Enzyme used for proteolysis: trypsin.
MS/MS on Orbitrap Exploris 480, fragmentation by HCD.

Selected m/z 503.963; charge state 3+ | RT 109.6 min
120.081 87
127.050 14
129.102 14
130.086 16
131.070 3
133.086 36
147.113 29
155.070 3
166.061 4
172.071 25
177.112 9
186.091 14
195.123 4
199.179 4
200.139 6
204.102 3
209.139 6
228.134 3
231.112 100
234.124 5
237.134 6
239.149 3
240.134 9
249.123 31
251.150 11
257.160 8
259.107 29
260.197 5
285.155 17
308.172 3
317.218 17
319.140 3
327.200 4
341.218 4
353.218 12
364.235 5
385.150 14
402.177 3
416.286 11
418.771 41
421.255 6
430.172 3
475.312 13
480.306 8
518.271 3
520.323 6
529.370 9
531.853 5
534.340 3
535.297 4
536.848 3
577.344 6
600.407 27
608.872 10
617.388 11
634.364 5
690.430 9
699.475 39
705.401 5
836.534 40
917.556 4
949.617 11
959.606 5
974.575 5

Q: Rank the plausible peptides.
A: EFGNIIHVALVGIK (very strong, 99%)

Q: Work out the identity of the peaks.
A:
120.08,immonium F
129.10,y1-H2O
130.09,y1-NH3
147.11,y1
172.07,GN internal
200.14,NI-CO internal
209.14,HV-CO internal
228.13,NI internal
237.13,HV internal
249.12,a2
251.15,IH internal
259.11,b2-H2O
260.20,y2
285.16,GNI internal
308.17,HVA internal
317.22,y3
319.14,FGN internal
341.22,NII internal
364.24,IIH internal
416.29,y4
418.77,y8^2+
421.26,IHVA internal
430.17,b4-H2O
475.31,y9^2+
529.37,y5
531.85,y10^2+
600.41,y6
608.87,y12-NH3^2+
617.39,y12^2+
699.48,y7
836.53,y8
949.62,y9

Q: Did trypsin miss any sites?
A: None were missed.

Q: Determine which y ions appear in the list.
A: y1, y2, y3, y4, y5, y6, y7, y8, y9, y10 and y12.